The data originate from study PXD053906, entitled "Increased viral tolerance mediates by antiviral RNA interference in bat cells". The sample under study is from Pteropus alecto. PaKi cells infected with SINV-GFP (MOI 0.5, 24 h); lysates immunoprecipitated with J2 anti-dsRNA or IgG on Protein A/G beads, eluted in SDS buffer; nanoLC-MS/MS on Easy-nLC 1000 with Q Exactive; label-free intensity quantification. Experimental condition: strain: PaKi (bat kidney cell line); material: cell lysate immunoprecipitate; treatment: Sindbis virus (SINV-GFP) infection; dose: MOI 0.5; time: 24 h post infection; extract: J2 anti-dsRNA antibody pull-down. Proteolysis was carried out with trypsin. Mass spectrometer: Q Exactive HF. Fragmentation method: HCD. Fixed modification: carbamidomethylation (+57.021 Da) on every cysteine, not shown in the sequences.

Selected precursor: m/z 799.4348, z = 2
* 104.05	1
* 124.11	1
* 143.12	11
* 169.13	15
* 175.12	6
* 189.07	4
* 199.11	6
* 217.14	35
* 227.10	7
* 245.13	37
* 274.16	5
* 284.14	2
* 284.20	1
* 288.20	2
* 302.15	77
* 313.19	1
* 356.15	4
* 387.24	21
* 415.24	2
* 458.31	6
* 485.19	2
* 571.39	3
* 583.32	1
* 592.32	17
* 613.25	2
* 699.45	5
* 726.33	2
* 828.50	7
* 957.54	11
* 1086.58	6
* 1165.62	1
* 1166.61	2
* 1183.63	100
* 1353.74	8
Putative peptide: IMGIPEEEQIGLLR
Confidence in the match: 99%
Competing matches: none
Mods: none | Elemental formula: C70H120N18O22S | Calculated mass: 1596.8545 Da | Share of listed intensity explained: 93% | Bond coverage: 11 of 13 | From protein: Myosin-9 (PAL_GLEAN10015410, L5KG11) | Location: 328-341 | Species: Pteropus alecto | Residues the ladder does not order: I1-M2, G11-L12
Ion assignments: 1183.63 y10, 302.15 b3, 245.13 b2, 217.14 a2, 387.24 a4, 592.32 y10 2+, 957.54 y8, 1353.74 y12, 227.10 PE internal, 828.50 y7, 458.31 y4, 199.11 PE-CO internal, 1086.58 y9, 175.12 y1, 699.45 y6, 274.16 a3, 189.07 MG internal, 356.15 PEE internal, 571.39 y5, 613.25 PEEEQ internal, 485.19 PEEE internal, 415.24 b4, 288.20 y2, 1166.61 y10-NH3, 726.33 PEEEQI internal, 284.14 b3-H2O, 104.05 immonium M, 583.32 y10-H2O 2+, 1165.62 y10-H2O, 284.20 IGL internal